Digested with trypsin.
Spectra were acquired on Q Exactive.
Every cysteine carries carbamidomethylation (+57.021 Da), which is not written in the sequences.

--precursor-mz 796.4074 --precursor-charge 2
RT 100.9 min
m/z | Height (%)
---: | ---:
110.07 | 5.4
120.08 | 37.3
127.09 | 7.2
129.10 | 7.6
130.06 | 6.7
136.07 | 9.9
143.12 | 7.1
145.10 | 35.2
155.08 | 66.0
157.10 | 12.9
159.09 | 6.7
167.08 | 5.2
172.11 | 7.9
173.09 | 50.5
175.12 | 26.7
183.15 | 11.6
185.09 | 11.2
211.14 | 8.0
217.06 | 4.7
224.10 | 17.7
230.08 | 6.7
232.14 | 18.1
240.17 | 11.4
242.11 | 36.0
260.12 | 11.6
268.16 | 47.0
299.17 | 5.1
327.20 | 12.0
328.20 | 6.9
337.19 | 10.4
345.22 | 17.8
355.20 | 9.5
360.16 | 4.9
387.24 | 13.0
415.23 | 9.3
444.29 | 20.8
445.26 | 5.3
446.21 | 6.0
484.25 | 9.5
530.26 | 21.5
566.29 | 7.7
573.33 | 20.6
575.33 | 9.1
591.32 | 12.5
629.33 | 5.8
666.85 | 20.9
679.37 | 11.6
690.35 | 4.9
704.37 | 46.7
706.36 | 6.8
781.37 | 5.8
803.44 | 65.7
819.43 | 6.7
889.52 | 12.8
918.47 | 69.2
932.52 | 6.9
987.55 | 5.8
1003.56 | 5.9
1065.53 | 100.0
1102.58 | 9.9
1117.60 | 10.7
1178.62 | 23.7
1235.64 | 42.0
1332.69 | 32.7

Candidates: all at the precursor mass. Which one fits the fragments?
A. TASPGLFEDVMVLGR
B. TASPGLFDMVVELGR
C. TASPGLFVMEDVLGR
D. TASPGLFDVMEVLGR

D, namely TASPGLFDVMEVLGR. Matched b and y ions by option: 13 for A, 13 for B, 12 for C and 15 for D.

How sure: very strong
Interpreted peaks: 120.08 = Imm-F | 145.10 = a_2 | 155.08 = b_2-H2O | 157.10 = int(SP-CO) | 167.08 = int(SP-H2O) | 173.09 = b_2 | 175.12 = y_1 | 185.09 = int(SP) | 232.14 = y_2 | 242.11 = b_3-H2O | 260.12 = b_3 | 268.16 = int(PGL) | 328.20 = y_3-NH3 | 345.22 = y_3 | 355.20 = int(SPGL) | 360.16 = int(VME) | 415.23 = int(PGLF) | 444.29 = y_4 | 530.26 = int(PGLFD) | 573.33 = y_5 | 629.33 = int(PGLFDV) | 666.85 = y_12²⁺ | 704.37 = y_6 | 803.44 = y_7 | 918.47 = y_8 | 1065.53 = y_9 | 1178.62 = y_10 | 1235.64 = y_11 | 1332.69 = y_12